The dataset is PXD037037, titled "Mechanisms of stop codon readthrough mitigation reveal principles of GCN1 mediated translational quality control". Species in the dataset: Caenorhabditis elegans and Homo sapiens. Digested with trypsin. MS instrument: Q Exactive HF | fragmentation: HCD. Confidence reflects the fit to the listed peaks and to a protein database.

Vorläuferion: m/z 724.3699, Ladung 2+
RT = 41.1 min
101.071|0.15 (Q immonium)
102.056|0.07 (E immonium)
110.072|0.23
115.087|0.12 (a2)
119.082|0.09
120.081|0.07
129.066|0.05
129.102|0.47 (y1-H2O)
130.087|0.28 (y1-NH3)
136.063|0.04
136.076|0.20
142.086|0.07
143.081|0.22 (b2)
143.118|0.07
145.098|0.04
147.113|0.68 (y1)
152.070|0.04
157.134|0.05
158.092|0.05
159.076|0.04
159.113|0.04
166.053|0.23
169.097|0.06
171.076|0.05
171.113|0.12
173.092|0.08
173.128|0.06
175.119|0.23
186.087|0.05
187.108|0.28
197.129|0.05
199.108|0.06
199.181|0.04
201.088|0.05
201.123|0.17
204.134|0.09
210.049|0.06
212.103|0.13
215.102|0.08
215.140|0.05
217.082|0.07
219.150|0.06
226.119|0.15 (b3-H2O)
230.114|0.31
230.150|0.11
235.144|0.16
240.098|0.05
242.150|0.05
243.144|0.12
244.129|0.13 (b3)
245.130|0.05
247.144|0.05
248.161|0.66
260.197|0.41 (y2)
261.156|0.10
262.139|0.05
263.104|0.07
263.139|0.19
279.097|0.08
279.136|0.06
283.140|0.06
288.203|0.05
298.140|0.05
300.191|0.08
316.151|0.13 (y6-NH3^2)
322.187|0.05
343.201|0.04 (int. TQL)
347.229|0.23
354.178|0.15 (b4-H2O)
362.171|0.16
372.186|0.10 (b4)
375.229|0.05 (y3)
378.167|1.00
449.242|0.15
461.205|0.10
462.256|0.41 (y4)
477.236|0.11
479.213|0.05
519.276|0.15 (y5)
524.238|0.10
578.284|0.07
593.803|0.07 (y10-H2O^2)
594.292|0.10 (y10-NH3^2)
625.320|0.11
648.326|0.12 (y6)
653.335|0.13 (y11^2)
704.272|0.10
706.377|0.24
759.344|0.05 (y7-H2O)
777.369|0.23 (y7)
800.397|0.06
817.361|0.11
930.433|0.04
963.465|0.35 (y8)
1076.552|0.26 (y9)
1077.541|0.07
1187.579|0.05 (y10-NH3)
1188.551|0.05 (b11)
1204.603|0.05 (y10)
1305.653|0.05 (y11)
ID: AATQLK[Carboxymethyl]EEGSDIK - 0.75
Measured neutral mass: 1446.725 Da